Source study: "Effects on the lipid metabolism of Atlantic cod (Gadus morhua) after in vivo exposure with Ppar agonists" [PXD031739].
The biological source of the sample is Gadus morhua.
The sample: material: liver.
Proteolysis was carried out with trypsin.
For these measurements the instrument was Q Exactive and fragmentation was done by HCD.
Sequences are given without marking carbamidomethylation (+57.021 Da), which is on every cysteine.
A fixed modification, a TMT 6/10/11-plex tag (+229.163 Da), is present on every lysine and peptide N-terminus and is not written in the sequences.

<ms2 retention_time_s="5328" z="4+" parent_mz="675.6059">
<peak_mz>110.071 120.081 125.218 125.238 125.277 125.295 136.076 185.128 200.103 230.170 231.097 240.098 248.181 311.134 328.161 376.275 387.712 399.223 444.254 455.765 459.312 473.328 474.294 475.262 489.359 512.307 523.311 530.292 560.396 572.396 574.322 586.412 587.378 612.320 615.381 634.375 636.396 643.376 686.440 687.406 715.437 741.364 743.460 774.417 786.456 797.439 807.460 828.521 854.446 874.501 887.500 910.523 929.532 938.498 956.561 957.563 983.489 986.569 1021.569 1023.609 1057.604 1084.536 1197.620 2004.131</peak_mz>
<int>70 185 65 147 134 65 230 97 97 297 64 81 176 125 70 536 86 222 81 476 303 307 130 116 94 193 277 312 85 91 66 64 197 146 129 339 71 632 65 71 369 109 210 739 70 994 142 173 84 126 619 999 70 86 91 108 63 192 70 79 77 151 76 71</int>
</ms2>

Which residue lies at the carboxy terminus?
Lysine, symbol K.

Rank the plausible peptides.
1. WNIMLVATEQAQFMGNLM[Oxidation]K (very high, 99%)

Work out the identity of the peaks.
120.081 (immonium F); 230.170 (whole tag); 328.161 (internal QAQ); 376.275 (y(1)); 459.312 (y(2)-CH4SO); 523.311 (y(2)); 530.292 (b(2)); 572.396 (y(3)-CH4SO); 615.381 (a(3)); 636.396 (y(3)); 643.376 (b(3)); 686.440 (y(4)-CH4SO); 743.460 (y(5)-CH4SO); 774.417 (b(4)); 807.460 (y(5)); 874.501 (y(6)-CH4SO); 887.500 (b(5)); 938.498 (y(6)); 986.569 (b(6)); 1021.569 (y(7)-CH4SO); 1057.604 (b(7))

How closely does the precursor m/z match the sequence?
We calculate m/z 675.6085, so the error is -3.9 ppm.

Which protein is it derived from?
Catechol-O-methyltransferase domain containing 1 (COMTD1, A0A8C4ZGN4), residues 66 to 84.